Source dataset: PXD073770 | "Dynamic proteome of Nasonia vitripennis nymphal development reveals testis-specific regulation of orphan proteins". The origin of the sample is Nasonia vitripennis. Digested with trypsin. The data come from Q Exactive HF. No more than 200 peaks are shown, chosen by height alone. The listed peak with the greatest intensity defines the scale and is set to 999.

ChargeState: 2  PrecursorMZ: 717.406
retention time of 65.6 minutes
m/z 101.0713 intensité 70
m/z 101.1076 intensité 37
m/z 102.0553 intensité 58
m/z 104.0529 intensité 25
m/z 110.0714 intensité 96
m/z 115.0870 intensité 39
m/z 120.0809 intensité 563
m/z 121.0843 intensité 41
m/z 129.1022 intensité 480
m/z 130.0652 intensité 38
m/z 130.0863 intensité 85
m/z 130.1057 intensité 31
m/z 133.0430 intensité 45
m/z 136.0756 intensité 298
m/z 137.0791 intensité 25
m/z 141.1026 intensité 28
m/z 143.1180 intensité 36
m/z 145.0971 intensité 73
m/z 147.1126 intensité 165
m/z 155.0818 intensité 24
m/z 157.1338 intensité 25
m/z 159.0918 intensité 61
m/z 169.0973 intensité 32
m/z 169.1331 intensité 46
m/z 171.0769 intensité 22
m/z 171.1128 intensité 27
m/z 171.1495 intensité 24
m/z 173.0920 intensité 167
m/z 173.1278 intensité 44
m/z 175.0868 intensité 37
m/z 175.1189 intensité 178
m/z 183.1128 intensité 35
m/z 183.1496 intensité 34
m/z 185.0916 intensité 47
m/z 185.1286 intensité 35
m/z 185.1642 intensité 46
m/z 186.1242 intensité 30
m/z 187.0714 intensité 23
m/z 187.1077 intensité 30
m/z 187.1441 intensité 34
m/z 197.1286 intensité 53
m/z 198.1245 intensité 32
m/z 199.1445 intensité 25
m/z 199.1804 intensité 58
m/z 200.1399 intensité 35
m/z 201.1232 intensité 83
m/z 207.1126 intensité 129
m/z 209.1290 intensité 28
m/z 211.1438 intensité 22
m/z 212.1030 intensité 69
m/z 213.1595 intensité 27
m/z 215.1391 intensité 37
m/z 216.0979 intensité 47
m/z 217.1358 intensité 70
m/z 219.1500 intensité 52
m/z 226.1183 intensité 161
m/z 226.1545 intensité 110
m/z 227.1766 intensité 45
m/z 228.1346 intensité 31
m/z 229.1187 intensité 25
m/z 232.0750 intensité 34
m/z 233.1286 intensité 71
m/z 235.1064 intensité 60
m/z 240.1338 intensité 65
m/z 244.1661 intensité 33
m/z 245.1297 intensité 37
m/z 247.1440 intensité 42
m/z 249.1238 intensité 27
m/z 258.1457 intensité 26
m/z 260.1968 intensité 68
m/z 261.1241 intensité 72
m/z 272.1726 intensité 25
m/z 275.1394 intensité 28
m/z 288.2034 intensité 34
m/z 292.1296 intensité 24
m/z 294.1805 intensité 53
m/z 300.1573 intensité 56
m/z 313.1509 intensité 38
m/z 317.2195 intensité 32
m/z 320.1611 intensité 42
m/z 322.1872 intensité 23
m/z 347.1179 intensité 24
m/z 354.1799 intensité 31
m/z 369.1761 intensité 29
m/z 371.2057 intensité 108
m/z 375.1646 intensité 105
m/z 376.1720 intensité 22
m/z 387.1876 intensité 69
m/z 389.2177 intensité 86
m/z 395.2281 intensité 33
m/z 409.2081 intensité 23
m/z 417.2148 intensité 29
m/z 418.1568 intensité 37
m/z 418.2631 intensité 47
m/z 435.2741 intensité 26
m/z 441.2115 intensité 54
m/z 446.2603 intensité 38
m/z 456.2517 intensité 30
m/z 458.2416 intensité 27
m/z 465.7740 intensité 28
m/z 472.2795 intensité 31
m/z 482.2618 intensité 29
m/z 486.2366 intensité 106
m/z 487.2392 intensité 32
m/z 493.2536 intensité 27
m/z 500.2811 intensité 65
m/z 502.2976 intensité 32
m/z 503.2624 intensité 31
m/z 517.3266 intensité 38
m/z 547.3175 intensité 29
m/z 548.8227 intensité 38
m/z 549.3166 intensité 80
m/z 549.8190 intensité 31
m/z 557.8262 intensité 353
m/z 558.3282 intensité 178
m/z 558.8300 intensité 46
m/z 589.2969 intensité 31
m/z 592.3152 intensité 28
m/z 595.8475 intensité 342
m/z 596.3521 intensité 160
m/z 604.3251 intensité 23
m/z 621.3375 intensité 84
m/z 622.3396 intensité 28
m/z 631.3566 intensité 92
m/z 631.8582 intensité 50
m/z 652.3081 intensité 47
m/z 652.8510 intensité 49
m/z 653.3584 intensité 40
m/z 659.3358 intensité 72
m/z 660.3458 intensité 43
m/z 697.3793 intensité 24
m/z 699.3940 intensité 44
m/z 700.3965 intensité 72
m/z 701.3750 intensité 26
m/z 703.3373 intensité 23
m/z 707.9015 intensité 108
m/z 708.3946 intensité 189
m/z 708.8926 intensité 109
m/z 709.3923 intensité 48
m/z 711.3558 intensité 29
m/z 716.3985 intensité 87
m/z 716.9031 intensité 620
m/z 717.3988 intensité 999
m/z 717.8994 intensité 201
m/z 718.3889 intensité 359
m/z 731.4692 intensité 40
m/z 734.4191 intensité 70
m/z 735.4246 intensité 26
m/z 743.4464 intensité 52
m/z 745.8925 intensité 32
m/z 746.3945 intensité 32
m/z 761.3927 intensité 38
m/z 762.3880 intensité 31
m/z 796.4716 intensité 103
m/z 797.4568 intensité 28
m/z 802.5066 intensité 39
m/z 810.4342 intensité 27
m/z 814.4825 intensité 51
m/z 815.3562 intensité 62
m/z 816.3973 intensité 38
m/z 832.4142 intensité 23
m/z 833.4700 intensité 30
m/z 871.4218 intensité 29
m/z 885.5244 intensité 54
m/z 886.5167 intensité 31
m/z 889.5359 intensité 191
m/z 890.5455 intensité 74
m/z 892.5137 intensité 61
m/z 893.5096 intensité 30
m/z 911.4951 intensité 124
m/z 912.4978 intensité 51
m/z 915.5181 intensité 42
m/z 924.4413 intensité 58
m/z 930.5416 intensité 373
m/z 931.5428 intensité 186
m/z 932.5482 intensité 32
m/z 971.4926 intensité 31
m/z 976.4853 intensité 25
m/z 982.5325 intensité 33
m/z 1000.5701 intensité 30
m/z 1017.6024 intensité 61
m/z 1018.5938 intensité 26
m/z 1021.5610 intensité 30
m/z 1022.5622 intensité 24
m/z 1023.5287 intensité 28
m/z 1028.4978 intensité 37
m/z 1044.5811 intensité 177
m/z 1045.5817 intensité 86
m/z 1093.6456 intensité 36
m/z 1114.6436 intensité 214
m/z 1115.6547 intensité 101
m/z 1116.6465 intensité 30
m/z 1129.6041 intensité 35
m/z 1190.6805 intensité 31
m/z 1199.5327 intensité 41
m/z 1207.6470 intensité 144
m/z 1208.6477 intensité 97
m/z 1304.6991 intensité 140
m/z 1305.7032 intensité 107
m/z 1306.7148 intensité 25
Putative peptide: TAFPQSATLVTGLK 99%
Formula: C65H108N16O20
Intensity explained: 36%
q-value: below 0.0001
Protein match: Large ribosomal subunit protein mL50 (100120643, A0A7M7LMG2)
Position in protein: 178-191
Taxon: Nasonia vitripennis
Measured neutral mass: 1432.797 Da
Stretches of unproven order: T1-A2, T8-L9
Annotation:
m/z 147.11: y1
m/z 260.20: y2
m/z 317.22: y3
m/z 418.26: y4
m/z 517.33: y5
m/z 731.47: y7
m/z 802.51: y8
m/z 889.54: y9
m/z 1017.60: y10
m/z 1114.64: y11
m/z 557.83: y11²⁺
m/z 631.36: y12²⁺
m/z 173.09: b2
m/z 320.16: b3
m/z 417.21: b4
m/z 703.34: b7
m/z 129.10: y1-H2O
m/z 130.09: y1-NH3
m/z 1000.57: y10-NH3
m/z 548.82: y11-H2O²⁺
m/z 549.32: y11-NH3²⁺
m/z 155.08: b2-H2O
m/z 145.10: a2
m/z 389.22: a4
m/z 708.39: parent-H2O²⁺
m/z 717.40: parent²⁺
m/z 240.13: int. VTG-H2O
m/z 258.15: int. VTG
m/z 313.15: int. PQS
m/z 101.07: Q immonium
m/z 101.11: K immonium
m/z 120.08: F immonium
m/z 121.08: F immonium isotope
m/z 130.11: y1-H2O isotope
m/z 549.82: y11-NH3²⁺ isotope
m/z 558.33: y11²⁺ isotope
m/z 558.83: y11²⁺ 2nd isotope
m/z 631.86: y12²⁺ isotope
m/z 708.89: parent-H2O²⁺ isotope
m/z 709.39: parent-H2O²⁺ 2nd isotope
m/z 717.90: parent²⁺ isotope
m/z 890.55: y9 isotope
m/z 1115.65: y11 isotope